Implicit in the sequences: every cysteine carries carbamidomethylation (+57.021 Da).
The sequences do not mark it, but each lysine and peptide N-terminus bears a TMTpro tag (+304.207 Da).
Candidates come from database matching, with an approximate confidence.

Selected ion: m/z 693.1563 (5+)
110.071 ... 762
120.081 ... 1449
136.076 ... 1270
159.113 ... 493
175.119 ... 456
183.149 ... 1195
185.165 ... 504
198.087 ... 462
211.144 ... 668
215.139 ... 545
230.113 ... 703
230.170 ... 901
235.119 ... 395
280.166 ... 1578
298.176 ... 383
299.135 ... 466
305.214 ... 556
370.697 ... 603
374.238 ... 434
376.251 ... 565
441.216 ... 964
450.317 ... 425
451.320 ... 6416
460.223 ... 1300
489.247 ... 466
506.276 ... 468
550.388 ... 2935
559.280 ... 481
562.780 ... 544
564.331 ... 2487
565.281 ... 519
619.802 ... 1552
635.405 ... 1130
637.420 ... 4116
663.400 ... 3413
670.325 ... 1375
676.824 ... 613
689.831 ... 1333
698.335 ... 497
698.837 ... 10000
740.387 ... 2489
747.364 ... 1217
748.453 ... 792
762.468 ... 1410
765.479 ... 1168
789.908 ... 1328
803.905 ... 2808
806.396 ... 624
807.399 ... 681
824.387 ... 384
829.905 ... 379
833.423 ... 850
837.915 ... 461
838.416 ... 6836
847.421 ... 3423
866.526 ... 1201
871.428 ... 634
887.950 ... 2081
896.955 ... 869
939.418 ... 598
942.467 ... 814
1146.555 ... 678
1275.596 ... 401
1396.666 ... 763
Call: TTGVVLDSGDGVTHAVPIYEGFAMPHSIMR (probable)
PTMs: only the fixed ones
Molecular formula: C147[13C]7H242N38[15N]2O46S2
Mass error: +0.2 ppm
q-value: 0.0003
Observed mass: 3460.745 Da
Peak labels:
m/z 110.07: Imm-H
m/z 120.08: Imm-F
m/z 136.08: Imm-Y
m/z 175.12: y1
m/z 305.21: tag ion
m/z 370.70: y6++
m/z 489.25: y4-NH3
m/z 506.28: y4
m/z 564.33: b3
m/z 635.41: a4
m/z 663.40: b4
m/z 740.39: y6
m/z 762.47: b5
m/z 871.43: y7
m/z 942.47: y8
m/z 1146.56: y10
m/z 1275.60: y11
Probable co-eluting peptide: REEEEFNTGPLSVLTQSVK (4+), giving y1 451.32, y2 550.39, y3 637.42, y4 765.48, y5 866.53, b9 1396.67

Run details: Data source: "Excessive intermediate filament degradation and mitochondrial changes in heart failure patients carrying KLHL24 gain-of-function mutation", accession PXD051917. The origin of the sample is Homo sapiens. Cleavage enzyme: trypsin. Instrument and fragmentation method: Orbitrap Exploris 480, HCD.